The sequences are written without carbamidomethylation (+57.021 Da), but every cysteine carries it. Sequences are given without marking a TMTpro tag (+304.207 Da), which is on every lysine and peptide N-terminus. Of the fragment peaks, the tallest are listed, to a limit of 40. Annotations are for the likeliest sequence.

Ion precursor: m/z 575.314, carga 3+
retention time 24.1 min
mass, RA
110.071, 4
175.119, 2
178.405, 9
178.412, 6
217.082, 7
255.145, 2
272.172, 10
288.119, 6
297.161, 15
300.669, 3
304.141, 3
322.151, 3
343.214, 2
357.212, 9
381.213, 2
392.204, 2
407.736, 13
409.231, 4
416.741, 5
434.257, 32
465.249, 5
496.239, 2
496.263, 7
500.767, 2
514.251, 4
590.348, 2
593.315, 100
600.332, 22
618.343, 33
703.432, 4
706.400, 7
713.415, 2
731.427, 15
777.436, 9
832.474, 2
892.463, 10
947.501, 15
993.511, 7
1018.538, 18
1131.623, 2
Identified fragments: 175.119 -> y1+ +R, 272.172 -> y2+ +P, 409.231 -> y3+ +H, 496.263 -> y4+ +S, 593.315 -> y5+ +P, 297.161 -> y5++, 706.400 -> y6+ +I, 777.436 -> y7+ +A, 892.463 -> y8+ +D, 993.511 -> y9+ +T, 434.257 -> b1+ +E, 618.343 -> b3+ +PS, 731.427 -> b4+ +L, 832.474 -> b5+ +T, 947.501 -> b6+ +D, 1018.538 -> b7+ +A, 1131.623 -> b8+ +I, 255.145 -> y2-NH3+, 392.204 -> y3-NH3+, 600.332 -> b3-H2O+, 713.415 -> b4-H2O+, 590.348 -> a3+, 703.432 -> a4+, 217.082 -> internal TD, 288.119 -> internal TDA, 304.141 -> internal PSH-H2O, 322.151 -> internal PSH, 514.251 -> internal PSLTD, 110.071 -> imm(H)
Match: EPSLTDAIPSHPR
Est. probability: 99%
Other possibilities: n/a
PTMs: only the fixed ones
Formula: C69[13C]7H123N19[15N]2O24
Calculated monoisotopic mass: 1722.9225 Da
Explained intensity: 86%
Bond coverage: 11 of 12
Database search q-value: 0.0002
Taxon: Homo sapiens
Precursor neutral mass: 1722.920 Da

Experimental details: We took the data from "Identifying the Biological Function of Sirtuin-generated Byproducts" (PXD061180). Sampled organism(s): Homo sapiens. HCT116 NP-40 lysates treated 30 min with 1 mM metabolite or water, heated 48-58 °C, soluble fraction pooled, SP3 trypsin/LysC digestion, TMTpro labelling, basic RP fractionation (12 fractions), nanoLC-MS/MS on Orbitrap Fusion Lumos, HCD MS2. Sample conditions: strain: HCT116; material: cell lysate; extract: soluble fraction after 48-58 °C heat gradient; multiplexed treatments: water control, O-acetyl-ADP-ribose, ADP-ribose, nicotinamide, NAD, AMP (1 mM each). Proteolysis was carried out with trypsin. Fragment spectra were generated by HCD and measured on Orbitrap Fusion Lumos.